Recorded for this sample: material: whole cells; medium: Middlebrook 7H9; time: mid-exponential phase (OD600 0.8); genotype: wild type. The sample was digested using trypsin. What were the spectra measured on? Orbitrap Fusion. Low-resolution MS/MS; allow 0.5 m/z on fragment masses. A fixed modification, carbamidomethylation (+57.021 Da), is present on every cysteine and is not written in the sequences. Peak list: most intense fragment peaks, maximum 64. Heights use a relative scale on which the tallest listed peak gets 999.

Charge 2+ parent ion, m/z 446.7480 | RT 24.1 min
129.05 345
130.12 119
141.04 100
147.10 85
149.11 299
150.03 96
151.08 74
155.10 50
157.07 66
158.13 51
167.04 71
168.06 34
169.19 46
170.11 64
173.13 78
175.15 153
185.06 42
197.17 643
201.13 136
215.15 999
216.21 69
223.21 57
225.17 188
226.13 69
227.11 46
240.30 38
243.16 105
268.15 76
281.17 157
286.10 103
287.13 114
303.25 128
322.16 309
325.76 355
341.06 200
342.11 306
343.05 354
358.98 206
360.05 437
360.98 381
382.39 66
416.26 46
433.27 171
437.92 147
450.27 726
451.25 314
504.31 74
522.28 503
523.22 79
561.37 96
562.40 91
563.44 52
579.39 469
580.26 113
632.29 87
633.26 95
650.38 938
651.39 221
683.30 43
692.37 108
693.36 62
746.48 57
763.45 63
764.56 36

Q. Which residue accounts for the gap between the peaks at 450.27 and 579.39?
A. The gap equals 129.12 and corresponds to glutamate (E), which has a residue mass of 129.04.

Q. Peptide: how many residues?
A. Its length is 7 residues.

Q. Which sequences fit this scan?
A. {"ELAEFRK": "secure"}

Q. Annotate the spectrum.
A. y1 (147.10); y2 (303.25); y3 (450.27); y4 (579.39); y5 (650.38); y5++ (325.76); y6 (763.45); y6++ (382.39); b2 (243.16); y1-H2O (129.05); y3-NH3 (433.27); y4-H2O (561.37); y5-H2O (632.29); y5-NH3 (633.26); b2-H2O (225.17); a2 (215.15); a3 (286.10); precursor-H2O++ (437.92); y4 isotope (580.26); y5 isotope (651.39); y6 isotope (764.56)

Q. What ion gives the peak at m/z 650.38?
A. m/z 650.38 is assigned as y5, that is, the last 5 residues (AEFRK), charge 1+.